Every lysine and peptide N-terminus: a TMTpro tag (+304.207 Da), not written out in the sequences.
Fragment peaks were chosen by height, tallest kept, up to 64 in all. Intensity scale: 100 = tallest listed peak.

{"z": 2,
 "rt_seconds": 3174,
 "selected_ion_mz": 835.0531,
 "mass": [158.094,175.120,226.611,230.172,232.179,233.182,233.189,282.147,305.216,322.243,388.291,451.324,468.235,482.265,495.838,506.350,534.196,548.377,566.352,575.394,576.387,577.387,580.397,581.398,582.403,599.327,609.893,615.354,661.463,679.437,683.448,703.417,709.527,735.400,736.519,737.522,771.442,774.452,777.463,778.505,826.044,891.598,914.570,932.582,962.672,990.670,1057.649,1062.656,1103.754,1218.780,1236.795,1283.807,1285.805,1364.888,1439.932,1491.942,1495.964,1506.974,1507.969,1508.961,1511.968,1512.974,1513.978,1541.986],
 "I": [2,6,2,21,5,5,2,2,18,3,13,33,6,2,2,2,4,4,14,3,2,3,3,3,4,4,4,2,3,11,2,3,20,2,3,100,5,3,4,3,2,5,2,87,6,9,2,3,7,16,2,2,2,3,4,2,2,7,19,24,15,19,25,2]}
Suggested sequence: KPGVIDK [90%]
Modifications: only the fixed ones; Calculated monoisotopic mass: 1668.0756 Da; Intensity explained: 57%; Bond coverage: 5 of 6; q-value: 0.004; Species: Mus musculus; Measured neutral mass: 1668.092 Da; Residues the ladder does not order: P2-G3
Ions assigned:
mz,ion
305.216,cleaved tag
451.324,y1
482.265,internal PGVID
495.838,b4(2+)
566.352,y2
609.893,b6(2+)
679.437,y3
709.527,a1
737.522,b1
778.505,y4
826.044,p-18(2+)
891.598,b3
914.570,y6-18
932.582,y6
962.672,a4
990.670,b4
1103.754,b5
1218.780,b6

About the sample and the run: Sample: Mus musculus. Experimental condition: run type: fraction series; material: neocortex; fraction: basic pH fraction 20. Digestion of the proteins employed trypsin. Spectra from Orbitrap Exploris 480, fragmentation method HCD.